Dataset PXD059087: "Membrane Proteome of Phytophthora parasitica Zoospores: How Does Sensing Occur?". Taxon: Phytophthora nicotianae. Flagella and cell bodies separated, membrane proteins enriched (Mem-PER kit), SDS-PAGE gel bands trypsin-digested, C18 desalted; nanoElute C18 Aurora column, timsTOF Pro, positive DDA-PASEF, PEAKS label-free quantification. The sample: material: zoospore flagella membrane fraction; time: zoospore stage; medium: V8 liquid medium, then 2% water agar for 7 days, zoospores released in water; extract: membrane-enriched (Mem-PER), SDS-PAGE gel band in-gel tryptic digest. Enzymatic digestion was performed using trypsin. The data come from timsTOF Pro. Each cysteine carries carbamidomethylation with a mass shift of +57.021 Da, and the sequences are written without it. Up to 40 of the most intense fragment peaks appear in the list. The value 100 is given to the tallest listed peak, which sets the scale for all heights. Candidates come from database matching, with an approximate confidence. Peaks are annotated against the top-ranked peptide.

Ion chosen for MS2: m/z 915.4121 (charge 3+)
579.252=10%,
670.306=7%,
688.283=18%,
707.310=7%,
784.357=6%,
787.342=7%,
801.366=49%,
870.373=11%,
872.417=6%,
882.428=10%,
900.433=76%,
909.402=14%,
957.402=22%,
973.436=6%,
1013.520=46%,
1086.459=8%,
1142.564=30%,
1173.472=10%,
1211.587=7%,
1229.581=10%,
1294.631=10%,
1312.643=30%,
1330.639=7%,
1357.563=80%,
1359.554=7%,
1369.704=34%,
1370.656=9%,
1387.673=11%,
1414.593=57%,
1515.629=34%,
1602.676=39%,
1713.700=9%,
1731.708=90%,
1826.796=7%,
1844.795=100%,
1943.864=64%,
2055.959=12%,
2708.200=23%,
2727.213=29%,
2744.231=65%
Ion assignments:
y5 579.252
b6 688.283
y6 707.310
b7 801.366
y7 870.373
b8-H2O 882.428
b8 900.433
prec-H2O+++ 909.402
y8 957.402
b9 1013.520
y9 1086.459
b10 1142.564
y10 1173.472
b11-H2O 1211.587
b11 1229.581
b12-H2O 1312.643
b12 1330.639
y12 1357.563
b13-NH3 1370.656
b13 1387.673
y13 1414.593
y14 1515.629
y15 1602.676
y16-H2O 1713.700
y16 1731.708
y17-H2O 1826.796
y17 1844.795
y18 1943.864
prec 2744.231
Top candidate: IEDDSQIVIESTGPSSESYQDMADK
Confidence: firm
Modifications: none
Theoretical neutral mass: 2743.2018 Da
Error: +4.6 ppm
Matched intensity: 86%
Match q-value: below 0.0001
Protein match: Actin-depolymerizing factor (AM587_10014269, W2IRR1)
Residues: 34-58
Neutral mass: 2743.214 Da